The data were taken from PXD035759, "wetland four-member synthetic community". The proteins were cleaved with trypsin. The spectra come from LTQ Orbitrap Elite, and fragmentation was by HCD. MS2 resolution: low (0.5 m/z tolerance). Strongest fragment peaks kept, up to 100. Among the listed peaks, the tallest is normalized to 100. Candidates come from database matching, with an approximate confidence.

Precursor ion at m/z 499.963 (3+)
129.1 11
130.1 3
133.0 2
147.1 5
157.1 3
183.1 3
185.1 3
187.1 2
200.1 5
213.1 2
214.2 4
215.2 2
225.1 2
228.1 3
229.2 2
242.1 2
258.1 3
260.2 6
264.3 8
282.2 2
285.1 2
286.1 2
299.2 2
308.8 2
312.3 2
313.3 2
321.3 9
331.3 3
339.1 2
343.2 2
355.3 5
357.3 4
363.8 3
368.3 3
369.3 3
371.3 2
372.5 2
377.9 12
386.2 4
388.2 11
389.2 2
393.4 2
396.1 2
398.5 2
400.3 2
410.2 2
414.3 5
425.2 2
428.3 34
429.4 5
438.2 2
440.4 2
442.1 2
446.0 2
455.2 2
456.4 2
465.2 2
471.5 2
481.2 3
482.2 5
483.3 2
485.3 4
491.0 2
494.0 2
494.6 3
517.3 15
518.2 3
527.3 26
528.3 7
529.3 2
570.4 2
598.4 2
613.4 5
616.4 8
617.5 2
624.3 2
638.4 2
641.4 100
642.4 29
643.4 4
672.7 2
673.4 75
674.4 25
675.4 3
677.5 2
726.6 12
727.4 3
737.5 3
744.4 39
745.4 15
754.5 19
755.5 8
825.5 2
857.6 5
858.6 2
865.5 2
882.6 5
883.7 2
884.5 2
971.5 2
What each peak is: 147.1 y1 +K | 260.2 y2 +L | 331.3 y3 +A | 388.2 y4 +G | 517.3 y5 +E | 616.4 y6 +V | 673.4 y7 +G | 744.4 y8 +A | 857.6 y9 +L | 258.1 b2 +RT | 357.3 b3 +V | 428.3 b4 +A | 527.3 b5 +V | 264.3 b5²⁺ | 641.4 b6 +N | 321.3 b6²⁺ | 754.5 b7 +L | 377.9 b7²⁺ | 825.5 b8 +A | 882.6 b9 +G | 371.3 y4-NH3 | 598.4 y6-H2O | 129.1 a1 or y1-H2O | 389.2 y4 iso1 | 518.2 y5 iso1 | 528.3 b5 iso1 | 617.5 y6 iso1 | 642.4 b6 iso1 | 674.4 y7 iso1 | 745.4 y8 iso1 | 755.5 b7 iso1 | 858.6 y9 iso1 | 883.7 b9 iso1
Possible sequences: {"RTVAVNLAGVEGALK": 0.99}
Molecular formula: C65H116N20O20 | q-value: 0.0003 | Neutral mass: 1496.867 Da | Residues the ladder does not order: R1-T2